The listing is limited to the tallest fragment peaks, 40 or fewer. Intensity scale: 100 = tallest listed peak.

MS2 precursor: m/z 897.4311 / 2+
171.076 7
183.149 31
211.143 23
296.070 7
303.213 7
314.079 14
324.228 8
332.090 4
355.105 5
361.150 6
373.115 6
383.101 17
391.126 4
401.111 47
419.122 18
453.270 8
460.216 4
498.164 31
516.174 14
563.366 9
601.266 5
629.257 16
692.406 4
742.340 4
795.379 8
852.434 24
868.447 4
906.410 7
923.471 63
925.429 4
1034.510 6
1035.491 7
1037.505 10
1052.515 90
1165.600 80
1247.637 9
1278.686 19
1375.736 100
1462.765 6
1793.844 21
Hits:
#1 C[+39.9949]STSPLLEAC[+57.0215]EFLRK (0.70)
Observed mass: 1792.848 Da
Peak assignments: 1375.74 y11, 1052.52 y8, 1165.60 y9, 923.47 y7, 401.11 b4-H2O, 498.16 b5-H2O, 183.15 internal PL-CO, 852.43 y6, 211.14 internal PL, 1793.84 p, 1278.69 y10, 419.12 b4, 629.26 b6, 516.17 b5, 314.08 b3-H2O, 563.37 y4, 453.27 internal PLLE, 324.23 internal PLL, 303.21 y2, 1035.49 y8-NH3, 1462.77 y12, 1034.51 y8-H2O, 601.27 a6, 391.13 a4, 692.41 y5, 332.09 b3, 742.34 b7

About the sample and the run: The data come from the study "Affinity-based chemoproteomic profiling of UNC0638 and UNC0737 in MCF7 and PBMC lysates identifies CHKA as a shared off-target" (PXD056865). Organism(s): Homo sapiens. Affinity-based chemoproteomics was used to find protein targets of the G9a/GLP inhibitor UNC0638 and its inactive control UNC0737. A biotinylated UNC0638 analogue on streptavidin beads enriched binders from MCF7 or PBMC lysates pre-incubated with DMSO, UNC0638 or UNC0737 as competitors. The sample: strain: peripheral blood mononuclear cells; material: whole cell lysate; extract: affinity pull-down on immobilised UNC0965 (biotinylated UNC0638). Protein digestion was performed with trypsin. Mass spectrometer used: Q Exactive. Where isotope peaks gave a fragment's charge, it was converted to its singly charged m/z.